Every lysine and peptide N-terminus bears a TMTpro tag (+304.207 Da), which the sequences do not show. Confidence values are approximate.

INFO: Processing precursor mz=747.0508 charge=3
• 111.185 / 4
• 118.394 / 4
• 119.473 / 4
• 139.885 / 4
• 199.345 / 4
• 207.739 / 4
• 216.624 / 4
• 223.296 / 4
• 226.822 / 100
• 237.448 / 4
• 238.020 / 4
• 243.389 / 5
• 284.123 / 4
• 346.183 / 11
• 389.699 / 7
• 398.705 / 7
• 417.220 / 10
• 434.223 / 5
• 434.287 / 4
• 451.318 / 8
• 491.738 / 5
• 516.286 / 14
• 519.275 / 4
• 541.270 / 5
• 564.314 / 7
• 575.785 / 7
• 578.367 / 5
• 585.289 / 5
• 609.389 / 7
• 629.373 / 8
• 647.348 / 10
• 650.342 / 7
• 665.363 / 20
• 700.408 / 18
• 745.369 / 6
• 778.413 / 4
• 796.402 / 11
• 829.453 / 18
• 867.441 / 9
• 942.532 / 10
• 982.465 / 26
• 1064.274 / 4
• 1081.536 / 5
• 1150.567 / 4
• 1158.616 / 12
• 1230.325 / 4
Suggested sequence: MGATMADVSELEAIVAGGGR (prob. 0.99)
Mods: only the fixed ones
Chemical formula: C87[13C]7H160N24[15N]2O32S2
Monoisotopic mass: 2238.1309 Da
Error: -0.1 ppm
Matched intensity: 44%
Bonds covered: 13 of 19
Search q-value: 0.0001
Source protein: Probable chemoreceptor glutamine deamidase CheD (cheD, Q6MJE9)
Organism: Bdellovibrio bacteriovorus
Precursor neutral mass: 2238.131 Da
Peak assignments: y4 346.183, y5 417.220, y6 516.286, b3 564.314, y7 629.373, b4-H2O 647.348, b4 665.363, y8 700.408, b5 796.402, y9 829.453, b6 867.441, y10 942.532, b7 982.465, b8 1081.536, y12 1158.616

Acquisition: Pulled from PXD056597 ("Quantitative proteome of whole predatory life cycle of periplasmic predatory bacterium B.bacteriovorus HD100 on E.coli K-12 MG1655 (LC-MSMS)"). The sample originates from Bdellovibrio bacteriovorus HD100. Conditions of this sample: strain: HD100 and K-12 MG1655; material: cell pellet; genotype: wild type; medium: Ca/HEPES buffer. Peptides were generated by digestion with trypsin. MS used: Orbitrap Fusion Lumos.